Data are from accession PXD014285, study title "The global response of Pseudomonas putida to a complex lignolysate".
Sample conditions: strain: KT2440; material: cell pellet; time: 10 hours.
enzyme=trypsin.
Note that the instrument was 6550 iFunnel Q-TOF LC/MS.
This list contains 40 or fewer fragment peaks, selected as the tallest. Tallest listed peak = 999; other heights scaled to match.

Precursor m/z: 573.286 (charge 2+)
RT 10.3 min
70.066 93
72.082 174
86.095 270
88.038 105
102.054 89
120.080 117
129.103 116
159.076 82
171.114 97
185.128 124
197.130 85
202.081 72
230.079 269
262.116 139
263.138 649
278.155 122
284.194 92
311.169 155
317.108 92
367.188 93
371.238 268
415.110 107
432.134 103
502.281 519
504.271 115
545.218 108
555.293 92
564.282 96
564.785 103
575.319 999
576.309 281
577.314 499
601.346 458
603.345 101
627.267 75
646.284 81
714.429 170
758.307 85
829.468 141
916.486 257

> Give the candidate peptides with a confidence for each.
DNSDLVMPVR
How sure: 90%
Other candidates: none found

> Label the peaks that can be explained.
y4 502.281, y5 601.346, immonium L/I 86.095, b2 230.079, y3 371.238, y8 916.486, immonium V 72.082, y6 714.429, b5 545.218, b4-NH3 415.110, a1 88.038, b4 432.134, p-H2O(2+) isotope 564.785, p-H2O(2+) 564.282, immonium P 70.066, b3 317.108, b7-NH3 758.307, b6-NH3 627.267, a2 202.081

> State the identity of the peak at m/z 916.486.
You are looking at y8 at m/z 916.486, which corresponds to the last 8 residues (SDLVMPVR), charge 1+.

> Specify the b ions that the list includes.
b2, b3, b4 and b5.

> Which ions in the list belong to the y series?
y3, y4, y5, y6 and y8.